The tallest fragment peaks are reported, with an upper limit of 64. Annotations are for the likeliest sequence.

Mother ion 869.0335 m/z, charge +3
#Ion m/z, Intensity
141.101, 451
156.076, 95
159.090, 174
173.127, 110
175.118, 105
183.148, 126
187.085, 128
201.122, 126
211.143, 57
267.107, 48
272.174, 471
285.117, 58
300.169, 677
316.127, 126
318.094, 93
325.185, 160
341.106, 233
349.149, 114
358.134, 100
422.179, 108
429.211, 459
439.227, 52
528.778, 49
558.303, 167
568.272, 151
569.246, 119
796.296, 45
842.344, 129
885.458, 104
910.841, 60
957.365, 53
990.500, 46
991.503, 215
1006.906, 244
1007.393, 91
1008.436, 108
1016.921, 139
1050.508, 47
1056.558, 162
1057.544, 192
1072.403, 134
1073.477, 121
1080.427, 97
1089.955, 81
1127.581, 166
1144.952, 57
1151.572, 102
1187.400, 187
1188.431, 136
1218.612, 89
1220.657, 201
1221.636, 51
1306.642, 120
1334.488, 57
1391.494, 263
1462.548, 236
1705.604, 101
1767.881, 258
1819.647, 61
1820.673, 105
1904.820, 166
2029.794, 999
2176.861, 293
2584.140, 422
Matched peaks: {"y1 +H": 156.076, "y2 +E": 285.117, "y3 +H": 422.179, "y4 +F": 569.246, "y7 +GSE": 842.344, "y8 +D": 957.365, "y9 +D": 1072.403, "y11 +FD": 1334.488, "y12 +G": 1391.494, "y13 +A": 1462.548, "y14++ +E": 796.296, "y15 +N": 1705.604, "y16 +N": 1819.647, "y18 +PI": 2029.794, "y19 +F": 2176.861, "b2 +LW": 300.169, "b3 +E": 429.211, "y2-H2O": 267.107, "y18-NH3++": 1006.906, "y19-NH3++": 1080.427, "y20-NH3++": 1144.952, "a2": 272.174, "int(PI-CO)": 183.148, "int(PI)": 211.143, "int(WE)": 316.127, "int(PIN)": 325.185, "int(NNE)": 358.134, "int(PINN)": 439.227, "int(PINNE)": 568.272, "imm(W)": 159.090}
Assignment: LWEFPINNEAGFDDDGSEFHEH (confidence 99%)
Modified residues: none; Theoretical neutral mass: 2604.0830 Da; Matched intensity: 54%; Bonds covered: 16 of 21; Source protein: Small ribosomal subunit protein mS31 (MRPS31, Q92665); Order taken from the database: L1-W2, P5-I6, F12-D13, G16-E18

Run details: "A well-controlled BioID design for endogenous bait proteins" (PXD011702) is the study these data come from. Organism of origin: Homo sapiens. Experimental condition: strain: HCT116; material: cells; treatment: doxorubicin and biotin; dose: doxorubicin 1 µM; biotin 50 µM; time: 24 h; medium: McCoy's 5A with dialyzed FBS; extract: streptavidin enrichment of biotinylated proteins. Proteins were digested with trypsin. Analysis was carried out on Q Exactive. Peaks come from MaxQuant's processed lists, in which most multiply charged fragments are given as 1+.